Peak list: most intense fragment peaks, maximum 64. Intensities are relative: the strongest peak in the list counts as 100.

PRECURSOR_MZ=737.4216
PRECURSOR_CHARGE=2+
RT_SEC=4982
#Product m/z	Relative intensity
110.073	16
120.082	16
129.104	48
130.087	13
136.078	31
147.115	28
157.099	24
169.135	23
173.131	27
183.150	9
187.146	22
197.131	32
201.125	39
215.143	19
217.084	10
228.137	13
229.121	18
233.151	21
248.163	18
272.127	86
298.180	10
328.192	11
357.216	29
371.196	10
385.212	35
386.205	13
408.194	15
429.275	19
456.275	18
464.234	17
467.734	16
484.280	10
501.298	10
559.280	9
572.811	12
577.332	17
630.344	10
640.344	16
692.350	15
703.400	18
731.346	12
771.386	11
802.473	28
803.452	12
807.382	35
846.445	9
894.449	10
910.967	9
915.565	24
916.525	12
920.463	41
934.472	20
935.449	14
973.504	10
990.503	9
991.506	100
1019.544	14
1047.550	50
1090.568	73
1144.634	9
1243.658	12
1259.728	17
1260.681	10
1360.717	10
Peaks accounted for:
- 147.115: y1 +K
- 703.400: y6
- 802.473: y7 +V
- 915.565: y8 +L
- 630.344: y11++ +DTQ
- 1360.717: y12 +T
- 215.143: b2 +IT
- 559.280: b5 +DTQ
- 129.104: y1-H2O
- 130.087: y1-NH3
- 197.131: b2-H2O
- 187.146: a2
Peptide call: ITDTQLVNSLLEK, firm
Mods: none | Formula: C64H112N16O23 | Monoisotopic mass: 1472.8086 Da | Mass error: +13.6 ppm | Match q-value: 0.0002 | Source protein: RRP12-like protein (RRP12, Q5JTH9) | Position in protein: 723-735 | Observed mass: 1472.829 Da | Termini: one end was not made by the enzyme | Order not shown by the fragments: D3-Q5, N8-E12

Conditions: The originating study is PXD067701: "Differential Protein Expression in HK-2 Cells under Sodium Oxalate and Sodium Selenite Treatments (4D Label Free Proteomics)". Organism(s): Homo sapiens. The sample: strain: HK-2; material: cells. Protein cleavage by trypsin. Acquisition: HCD on Q Exactive.